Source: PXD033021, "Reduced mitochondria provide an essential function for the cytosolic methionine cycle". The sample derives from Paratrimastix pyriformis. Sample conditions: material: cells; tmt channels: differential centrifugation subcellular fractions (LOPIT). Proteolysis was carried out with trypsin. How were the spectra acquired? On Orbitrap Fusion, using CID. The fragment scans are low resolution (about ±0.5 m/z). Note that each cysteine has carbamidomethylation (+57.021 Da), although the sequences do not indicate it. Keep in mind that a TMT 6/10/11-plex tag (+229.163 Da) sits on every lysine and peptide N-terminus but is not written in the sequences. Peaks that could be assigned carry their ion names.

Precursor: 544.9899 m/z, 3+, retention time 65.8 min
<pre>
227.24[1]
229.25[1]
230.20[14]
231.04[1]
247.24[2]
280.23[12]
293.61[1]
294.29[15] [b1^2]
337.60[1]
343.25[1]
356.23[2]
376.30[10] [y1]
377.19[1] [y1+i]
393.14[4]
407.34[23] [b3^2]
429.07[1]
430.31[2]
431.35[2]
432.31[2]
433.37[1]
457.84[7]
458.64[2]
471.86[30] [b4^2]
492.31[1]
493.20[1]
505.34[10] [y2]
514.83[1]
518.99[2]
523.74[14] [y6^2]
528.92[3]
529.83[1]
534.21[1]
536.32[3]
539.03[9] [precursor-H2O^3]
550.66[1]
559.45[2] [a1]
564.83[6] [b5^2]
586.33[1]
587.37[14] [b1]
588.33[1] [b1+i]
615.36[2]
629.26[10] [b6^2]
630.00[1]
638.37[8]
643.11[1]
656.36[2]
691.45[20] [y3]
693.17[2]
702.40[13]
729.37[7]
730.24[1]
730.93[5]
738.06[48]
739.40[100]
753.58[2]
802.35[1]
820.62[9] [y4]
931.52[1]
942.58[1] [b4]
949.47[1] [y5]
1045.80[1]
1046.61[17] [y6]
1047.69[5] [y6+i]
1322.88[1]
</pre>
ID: KPEEWEK
Estimated confidence: confident, 99%
Not ruled out: none
Formula: C67[13C]12H124N13[15N]3O20 | Monoisotopic mass: 1631.9491 Da | Organism: Paratrimastix pyriformis | Measured neutral mass: 1631.948 Da